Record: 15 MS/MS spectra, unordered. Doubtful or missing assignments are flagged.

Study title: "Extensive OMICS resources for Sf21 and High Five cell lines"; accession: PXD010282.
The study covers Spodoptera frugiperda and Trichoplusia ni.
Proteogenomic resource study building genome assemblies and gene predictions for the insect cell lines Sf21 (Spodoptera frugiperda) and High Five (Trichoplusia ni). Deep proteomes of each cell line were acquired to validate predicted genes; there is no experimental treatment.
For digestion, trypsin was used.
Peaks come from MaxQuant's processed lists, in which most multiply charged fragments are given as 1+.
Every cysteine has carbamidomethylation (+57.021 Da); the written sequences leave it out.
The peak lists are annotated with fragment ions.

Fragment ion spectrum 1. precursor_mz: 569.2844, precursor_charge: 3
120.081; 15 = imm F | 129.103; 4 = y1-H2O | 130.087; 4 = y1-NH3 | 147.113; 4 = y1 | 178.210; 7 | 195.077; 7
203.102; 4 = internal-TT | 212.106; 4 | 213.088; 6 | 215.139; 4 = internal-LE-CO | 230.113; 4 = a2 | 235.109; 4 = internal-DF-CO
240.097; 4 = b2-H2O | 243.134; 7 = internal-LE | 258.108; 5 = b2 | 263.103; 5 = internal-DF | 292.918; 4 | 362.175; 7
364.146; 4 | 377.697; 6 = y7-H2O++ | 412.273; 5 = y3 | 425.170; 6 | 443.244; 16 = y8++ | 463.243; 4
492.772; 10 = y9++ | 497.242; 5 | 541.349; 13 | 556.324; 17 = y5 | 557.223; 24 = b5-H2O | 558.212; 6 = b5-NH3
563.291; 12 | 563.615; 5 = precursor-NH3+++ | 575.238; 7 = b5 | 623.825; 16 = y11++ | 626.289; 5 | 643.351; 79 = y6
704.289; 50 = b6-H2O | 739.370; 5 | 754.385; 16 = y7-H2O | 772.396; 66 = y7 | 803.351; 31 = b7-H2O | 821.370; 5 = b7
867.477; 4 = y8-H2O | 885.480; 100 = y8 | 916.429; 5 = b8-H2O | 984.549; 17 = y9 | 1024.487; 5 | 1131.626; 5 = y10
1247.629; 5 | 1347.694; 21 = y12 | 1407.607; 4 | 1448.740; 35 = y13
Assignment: QETTDFVLESGSHKK
ID confidence: confident
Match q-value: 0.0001
Protein's organism: Trichoplusia ni
Order not shown by the fragments: Q1-E2, G11-S12, H13-K14

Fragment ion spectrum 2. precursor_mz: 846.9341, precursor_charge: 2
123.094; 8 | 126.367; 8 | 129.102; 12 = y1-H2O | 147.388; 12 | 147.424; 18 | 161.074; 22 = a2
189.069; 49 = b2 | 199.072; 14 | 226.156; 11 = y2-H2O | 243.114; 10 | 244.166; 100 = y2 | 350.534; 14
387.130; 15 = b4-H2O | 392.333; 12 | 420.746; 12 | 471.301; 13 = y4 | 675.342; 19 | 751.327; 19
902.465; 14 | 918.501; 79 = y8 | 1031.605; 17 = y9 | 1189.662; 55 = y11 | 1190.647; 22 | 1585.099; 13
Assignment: GMESVGTIGYQVNIPK
ID confidence: fairly confident
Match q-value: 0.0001
Order not shown by the fragments: G1-M2, E3-V5, G6-T7, G9-V12, N13-I14, P15-K16

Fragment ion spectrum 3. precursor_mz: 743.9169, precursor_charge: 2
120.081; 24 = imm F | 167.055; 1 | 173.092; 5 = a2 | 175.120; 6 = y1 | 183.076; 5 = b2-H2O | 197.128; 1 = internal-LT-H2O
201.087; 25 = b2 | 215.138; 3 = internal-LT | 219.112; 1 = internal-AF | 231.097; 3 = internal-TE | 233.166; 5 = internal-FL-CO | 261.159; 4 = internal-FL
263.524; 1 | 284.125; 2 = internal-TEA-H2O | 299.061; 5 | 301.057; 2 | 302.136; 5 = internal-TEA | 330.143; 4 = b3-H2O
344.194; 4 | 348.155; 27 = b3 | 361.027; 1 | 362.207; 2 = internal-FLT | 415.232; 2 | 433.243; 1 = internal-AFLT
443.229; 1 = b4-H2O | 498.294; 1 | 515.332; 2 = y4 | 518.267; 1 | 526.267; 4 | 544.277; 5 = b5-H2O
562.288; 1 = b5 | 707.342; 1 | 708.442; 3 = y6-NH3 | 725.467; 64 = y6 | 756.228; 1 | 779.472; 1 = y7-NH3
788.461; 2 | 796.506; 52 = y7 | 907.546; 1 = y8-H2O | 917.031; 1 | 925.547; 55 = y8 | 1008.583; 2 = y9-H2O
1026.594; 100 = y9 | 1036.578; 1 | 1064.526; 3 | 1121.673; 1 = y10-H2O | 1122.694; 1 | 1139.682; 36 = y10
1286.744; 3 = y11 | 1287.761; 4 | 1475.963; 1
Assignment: EAFLTEAPINIIR
ID confidence: confident
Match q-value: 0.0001
Order not shown by the fragments: E1-A2, P8-I9, N10-I12

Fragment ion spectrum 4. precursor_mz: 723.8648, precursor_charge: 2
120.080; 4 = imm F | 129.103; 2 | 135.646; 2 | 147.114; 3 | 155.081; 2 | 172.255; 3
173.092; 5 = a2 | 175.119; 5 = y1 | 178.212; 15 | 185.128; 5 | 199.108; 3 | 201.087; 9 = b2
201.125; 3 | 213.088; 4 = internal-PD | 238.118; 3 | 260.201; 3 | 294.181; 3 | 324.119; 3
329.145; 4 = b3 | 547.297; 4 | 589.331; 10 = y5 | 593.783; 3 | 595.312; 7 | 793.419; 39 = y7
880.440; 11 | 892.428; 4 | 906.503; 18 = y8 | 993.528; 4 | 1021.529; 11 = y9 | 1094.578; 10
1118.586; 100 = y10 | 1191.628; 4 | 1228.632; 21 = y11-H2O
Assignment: AEQPDLGFAELTR
ID confidence: confident
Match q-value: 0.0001
Order not shown by the fragments: A1-E2, G7-F8, A9-T12

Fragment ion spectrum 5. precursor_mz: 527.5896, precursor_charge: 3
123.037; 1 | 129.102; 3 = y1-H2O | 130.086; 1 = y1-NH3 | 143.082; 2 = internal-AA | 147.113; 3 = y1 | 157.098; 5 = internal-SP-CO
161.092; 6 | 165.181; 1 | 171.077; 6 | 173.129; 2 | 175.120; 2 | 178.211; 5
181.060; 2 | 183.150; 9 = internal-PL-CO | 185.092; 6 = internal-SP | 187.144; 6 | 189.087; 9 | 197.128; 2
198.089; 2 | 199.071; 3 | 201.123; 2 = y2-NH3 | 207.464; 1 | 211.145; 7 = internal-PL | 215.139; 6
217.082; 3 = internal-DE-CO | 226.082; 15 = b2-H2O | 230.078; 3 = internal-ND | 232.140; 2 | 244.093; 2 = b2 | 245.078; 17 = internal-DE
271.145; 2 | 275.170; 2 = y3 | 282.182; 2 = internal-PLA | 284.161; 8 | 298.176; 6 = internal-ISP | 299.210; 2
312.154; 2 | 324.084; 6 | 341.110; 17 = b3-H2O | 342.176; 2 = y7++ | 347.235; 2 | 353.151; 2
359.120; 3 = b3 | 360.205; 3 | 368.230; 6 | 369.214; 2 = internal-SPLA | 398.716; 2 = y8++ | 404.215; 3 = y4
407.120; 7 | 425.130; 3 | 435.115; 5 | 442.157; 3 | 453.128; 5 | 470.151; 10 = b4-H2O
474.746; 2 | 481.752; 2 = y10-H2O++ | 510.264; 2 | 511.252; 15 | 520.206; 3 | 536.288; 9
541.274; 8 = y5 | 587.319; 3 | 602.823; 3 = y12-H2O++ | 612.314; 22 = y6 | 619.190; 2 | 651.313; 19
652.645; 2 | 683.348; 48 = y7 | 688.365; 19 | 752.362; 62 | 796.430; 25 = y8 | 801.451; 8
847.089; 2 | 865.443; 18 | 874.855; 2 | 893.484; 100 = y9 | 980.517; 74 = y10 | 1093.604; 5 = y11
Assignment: ENDEISPLAAHEGAK
ID confidence: confident
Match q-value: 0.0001
Order not shown by the fragments: E1-N2, G13-A14

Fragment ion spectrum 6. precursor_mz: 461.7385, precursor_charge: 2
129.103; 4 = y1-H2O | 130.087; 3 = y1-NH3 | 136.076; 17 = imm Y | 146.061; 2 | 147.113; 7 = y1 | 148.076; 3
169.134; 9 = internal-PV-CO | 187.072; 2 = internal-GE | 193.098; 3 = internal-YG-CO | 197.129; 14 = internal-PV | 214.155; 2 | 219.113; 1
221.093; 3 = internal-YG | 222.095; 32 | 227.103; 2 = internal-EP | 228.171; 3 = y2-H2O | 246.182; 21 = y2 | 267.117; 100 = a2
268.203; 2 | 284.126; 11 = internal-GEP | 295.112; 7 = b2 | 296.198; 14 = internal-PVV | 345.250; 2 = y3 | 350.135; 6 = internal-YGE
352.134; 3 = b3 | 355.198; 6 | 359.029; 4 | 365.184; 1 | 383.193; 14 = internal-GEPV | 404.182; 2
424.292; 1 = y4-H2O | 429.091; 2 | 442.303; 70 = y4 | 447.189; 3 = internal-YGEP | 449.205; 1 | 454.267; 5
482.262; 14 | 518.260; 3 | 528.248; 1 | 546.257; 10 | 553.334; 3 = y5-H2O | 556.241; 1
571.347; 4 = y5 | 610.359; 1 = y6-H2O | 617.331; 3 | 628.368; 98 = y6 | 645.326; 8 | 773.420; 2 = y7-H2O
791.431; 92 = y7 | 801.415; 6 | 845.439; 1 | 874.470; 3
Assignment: MYGEPVVK
ID confidence: confident
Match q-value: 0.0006
Order not shown by the fragments: none

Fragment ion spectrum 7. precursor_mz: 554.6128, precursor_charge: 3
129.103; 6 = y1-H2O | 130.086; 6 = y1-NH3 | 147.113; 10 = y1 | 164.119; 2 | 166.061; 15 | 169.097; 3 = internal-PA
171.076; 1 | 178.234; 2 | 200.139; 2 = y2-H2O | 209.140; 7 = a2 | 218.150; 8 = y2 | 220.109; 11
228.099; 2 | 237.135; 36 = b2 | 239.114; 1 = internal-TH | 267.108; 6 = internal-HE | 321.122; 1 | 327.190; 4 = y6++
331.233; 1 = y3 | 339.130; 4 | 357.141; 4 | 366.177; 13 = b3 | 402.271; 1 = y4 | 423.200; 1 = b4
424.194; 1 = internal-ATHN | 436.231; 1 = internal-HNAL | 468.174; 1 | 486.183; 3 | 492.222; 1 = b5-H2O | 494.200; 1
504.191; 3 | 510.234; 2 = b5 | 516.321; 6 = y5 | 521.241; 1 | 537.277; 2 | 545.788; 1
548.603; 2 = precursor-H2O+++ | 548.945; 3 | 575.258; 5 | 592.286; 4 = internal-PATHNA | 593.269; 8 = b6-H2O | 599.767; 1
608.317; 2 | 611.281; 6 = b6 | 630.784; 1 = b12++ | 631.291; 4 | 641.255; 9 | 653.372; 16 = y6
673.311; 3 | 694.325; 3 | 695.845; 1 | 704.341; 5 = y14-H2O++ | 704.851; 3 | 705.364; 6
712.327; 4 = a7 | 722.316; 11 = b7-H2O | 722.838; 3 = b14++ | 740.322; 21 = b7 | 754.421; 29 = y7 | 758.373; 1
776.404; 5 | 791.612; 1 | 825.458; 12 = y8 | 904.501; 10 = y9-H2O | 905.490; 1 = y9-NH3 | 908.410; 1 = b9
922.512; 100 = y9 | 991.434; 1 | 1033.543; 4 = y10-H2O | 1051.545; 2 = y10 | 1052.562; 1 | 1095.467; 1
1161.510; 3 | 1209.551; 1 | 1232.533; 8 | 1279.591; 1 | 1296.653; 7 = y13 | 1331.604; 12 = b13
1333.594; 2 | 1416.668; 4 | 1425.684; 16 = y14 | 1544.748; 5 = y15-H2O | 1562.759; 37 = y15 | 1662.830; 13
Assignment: VHEGSTEPATHNALAK
ID confidence: confident
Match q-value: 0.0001
Protein's organism: Trichoplusia ni
Order not shown by the fragments: none

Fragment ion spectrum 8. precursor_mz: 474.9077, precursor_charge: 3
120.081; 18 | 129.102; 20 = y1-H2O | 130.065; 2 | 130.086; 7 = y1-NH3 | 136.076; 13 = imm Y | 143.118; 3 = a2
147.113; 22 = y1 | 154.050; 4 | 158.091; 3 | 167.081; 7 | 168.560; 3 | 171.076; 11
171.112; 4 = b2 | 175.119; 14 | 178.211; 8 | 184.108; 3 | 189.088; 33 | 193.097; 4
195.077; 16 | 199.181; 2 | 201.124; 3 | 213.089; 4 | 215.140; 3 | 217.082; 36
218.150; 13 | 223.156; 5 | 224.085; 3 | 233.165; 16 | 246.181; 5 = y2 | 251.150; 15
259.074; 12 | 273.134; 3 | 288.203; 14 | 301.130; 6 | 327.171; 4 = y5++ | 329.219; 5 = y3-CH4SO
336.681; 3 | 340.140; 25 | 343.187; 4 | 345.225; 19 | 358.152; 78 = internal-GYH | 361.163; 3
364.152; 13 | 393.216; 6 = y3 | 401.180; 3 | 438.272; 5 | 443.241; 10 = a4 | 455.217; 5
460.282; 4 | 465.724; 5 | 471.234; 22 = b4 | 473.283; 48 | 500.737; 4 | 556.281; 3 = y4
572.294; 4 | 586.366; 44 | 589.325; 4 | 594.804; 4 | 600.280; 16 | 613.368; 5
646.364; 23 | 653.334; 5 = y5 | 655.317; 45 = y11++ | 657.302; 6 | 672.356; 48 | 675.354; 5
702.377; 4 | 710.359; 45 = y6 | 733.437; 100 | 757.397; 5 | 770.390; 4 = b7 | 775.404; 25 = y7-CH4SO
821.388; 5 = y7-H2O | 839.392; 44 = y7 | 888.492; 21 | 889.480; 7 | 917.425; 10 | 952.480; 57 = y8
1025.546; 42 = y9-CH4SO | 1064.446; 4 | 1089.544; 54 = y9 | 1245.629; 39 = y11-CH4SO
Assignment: IGYHLEGPYM[+15.9949]VK
ID confidence: confident
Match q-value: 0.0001
Order not shown by the fragments: none

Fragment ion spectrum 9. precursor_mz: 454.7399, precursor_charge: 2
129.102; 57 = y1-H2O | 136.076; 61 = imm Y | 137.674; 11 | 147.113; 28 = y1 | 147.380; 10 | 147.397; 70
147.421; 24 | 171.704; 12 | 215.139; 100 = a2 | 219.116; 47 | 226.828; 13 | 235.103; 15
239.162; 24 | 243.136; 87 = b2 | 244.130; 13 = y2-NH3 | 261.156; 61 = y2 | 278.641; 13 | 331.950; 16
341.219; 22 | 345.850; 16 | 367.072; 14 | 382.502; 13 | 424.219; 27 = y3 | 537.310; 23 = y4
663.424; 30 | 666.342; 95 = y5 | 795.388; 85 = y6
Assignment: LEELYNK
ID confidence: tentative
Other candidates: LEEIYNK (tentative)
I/L variants: identical fragment masses.

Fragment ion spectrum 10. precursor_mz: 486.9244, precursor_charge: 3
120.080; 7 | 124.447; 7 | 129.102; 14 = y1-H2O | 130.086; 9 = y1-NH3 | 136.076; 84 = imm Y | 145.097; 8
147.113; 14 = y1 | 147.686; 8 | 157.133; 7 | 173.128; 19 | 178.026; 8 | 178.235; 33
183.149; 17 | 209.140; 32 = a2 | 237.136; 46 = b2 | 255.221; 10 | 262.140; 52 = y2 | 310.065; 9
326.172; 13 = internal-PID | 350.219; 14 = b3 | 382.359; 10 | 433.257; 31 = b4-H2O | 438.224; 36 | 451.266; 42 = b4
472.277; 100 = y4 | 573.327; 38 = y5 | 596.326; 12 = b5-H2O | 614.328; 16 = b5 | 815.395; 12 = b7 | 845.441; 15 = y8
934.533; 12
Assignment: HVLTYSNATPIDK
ID confidence: confident
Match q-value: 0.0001
Protein's organism: Trichoplusia ni
Order not shown by the fragments: H1-V2, S6-N7, P10-I11

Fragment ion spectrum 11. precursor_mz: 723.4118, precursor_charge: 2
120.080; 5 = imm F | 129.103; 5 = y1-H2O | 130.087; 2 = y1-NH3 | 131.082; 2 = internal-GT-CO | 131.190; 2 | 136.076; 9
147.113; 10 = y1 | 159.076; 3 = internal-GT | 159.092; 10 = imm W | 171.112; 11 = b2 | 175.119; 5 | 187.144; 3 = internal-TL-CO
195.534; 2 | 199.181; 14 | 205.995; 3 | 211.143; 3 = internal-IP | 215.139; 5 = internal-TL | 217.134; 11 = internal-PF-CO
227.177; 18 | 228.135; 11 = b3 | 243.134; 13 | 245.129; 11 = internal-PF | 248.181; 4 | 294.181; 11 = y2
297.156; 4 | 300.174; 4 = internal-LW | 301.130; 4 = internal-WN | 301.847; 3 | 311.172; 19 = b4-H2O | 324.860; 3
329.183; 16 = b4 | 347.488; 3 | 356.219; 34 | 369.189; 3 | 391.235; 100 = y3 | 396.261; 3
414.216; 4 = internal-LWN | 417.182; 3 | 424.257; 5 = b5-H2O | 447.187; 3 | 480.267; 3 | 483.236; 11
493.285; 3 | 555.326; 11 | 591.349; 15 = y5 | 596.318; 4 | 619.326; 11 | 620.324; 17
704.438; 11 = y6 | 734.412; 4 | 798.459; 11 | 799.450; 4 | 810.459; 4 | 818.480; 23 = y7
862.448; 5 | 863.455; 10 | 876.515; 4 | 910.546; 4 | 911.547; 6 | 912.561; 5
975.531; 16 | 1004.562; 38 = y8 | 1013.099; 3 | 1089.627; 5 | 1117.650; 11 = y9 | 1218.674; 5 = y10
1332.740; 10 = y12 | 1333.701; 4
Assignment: LGGTLWNISIPFK
ID confidence: confident
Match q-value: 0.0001
Protein's organism: Trichoplusia ni
Order not shown by the fragments: S9-I10

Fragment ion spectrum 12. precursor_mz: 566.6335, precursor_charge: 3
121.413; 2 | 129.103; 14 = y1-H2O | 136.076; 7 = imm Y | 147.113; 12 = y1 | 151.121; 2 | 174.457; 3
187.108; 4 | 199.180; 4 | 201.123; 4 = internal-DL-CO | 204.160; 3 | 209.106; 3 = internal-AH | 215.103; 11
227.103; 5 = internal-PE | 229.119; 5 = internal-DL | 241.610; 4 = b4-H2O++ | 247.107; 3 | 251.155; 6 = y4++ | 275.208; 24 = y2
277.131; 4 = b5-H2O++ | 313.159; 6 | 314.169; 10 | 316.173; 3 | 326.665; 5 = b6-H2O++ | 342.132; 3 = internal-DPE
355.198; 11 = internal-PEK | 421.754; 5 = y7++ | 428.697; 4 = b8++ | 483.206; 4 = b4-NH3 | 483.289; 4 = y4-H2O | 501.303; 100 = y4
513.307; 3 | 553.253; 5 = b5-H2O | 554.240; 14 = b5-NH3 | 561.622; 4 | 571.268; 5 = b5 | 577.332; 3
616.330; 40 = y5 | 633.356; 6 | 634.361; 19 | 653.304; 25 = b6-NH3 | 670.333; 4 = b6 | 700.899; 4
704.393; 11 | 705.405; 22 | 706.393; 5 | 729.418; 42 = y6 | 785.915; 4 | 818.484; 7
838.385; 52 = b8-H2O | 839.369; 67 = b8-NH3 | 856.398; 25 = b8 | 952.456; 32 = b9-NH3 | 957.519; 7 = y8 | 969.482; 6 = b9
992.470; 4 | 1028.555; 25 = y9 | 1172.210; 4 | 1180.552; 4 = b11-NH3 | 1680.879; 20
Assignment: QYAHAVADLLDPEKK
ID confidence: confident
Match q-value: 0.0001
Order not shown by the fragments: Q1-A5, P12-E13

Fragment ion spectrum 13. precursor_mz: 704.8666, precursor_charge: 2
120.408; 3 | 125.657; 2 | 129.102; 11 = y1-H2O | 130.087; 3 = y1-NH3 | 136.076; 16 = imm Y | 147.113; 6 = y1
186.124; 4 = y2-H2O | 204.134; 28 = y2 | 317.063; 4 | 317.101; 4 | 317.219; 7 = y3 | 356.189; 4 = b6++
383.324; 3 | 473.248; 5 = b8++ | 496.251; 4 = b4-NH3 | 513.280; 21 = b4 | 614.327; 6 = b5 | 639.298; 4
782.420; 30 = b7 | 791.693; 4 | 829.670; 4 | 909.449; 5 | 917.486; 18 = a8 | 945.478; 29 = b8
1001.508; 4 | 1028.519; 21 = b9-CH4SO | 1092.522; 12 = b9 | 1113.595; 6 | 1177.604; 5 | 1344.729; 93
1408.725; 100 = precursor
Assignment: RLQDTPAYM[+15.9949]IGK
ID confidence: confident
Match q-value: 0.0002
Protein's organism: Trichoplusia ni
Order not shown by the fragments: R1-D4

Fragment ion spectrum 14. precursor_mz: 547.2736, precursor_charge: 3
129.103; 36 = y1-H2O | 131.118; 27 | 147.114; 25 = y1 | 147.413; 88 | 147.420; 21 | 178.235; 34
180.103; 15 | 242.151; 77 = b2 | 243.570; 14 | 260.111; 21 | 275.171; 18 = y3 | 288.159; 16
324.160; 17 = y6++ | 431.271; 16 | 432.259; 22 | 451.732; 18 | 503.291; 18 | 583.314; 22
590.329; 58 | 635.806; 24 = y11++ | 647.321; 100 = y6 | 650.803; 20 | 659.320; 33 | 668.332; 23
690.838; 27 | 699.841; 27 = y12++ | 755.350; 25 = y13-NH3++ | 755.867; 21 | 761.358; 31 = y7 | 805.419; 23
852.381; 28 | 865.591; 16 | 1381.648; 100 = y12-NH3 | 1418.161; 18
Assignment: LQQLMQHNPQM[+15.9949]GAK
ID confidence: fairly confident
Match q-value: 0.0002
Protein's organism: Trichoplusia ni
Order not shown by the fragments: L1-Q2, L4-H7, P9-M11, G12-A13

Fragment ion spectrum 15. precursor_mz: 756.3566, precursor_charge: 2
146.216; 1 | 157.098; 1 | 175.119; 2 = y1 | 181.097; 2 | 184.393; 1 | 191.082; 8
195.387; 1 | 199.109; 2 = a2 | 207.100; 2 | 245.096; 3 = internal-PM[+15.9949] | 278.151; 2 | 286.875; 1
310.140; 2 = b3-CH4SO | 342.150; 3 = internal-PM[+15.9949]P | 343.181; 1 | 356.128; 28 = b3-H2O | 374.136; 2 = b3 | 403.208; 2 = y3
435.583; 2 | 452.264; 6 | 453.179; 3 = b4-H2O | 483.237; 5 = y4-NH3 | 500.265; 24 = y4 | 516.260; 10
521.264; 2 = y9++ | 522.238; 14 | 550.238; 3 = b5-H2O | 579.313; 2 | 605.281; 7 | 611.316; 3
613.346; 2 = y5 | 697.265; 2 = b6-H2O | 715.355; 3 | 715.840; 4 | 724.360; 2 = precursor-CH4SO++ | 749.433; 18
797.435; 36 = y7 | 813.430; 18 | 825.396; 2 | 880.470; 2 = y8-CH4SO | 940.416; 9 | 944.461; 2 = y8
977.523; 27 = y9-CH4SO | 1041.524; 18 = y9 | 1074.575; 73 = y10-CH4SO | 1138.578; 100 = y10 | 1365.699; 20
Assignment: EPM[+15.9949]PPM[+15.9949]PSLPPMR
ID confidence: confident
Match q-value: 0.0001
Order not shown by the fragments: E1-M3, P7-S8, P11-M12